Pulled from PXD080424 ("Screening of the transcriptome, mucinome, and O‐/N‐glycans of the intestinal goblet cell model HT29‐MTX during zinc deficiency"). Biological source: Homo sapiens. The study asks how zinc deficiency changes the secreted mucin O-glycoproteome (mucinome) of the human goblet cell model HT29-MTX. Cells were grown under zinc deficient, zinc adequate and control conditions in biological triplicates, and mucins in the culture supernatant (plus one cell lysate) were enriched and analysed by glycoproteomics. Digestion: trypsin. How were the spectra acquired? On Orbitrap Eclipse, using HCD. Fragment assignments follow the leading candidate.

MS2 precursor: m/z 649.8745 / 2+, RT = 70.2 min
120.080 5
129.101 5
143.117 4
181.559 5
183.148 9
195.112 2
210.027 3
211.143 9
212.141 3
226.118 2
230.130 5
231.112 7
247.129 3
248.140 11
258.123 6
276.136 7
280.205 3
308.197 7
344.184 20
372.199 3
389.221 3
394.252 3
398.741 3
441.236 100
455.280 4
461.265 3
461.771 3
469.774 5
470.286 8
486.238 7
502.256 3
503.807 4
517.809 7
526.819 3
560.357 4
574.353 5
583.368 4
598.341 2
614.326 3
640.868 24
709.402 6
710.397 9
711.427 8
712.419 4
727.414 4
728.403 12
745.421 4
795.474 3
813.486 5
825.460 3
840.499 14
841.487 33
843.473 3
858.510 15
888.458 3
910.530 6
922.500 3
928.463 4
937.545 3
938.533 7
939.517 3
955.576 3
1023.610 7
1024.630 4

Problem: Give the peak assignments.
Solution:
441.236 y4
841.487 b7-NH3
640.868 prec-H2O²⁺
344.184 y3
858.510 b7
840.499 b7-H2O
728.403 b6-NH3
248.140 a2
211.143 internal LP
486.238 b4-H2O
276.136 b2
938.533 b8-NH3
517.809 b9-H2O²⁺
1023.610 y9
308.197 internal LPP
258.123 b2-H2O
910.530 y8
469.774 b8-NH3²⁺
574.353 b10-H2O²⁺
120.080 F immonium
745.421 b6
503.807 y9-NH3²⁺
727.414 b6-H2O
389.221 b3
614.326 b5-H2O
247.129 y2
526.819 b9²⁺
955.576 b8
372.199 b3-NH3
937.545 b8-H2O
195.112 internal PP

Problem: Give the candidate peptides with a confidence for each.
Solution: QFIDKLLPPID
Posterior probability: 99%

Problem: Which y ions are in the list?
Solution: y2, y3, y4, y8 and y9.

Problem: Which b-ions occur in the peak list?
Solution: b2, b3, b6, b7, b8 and b9.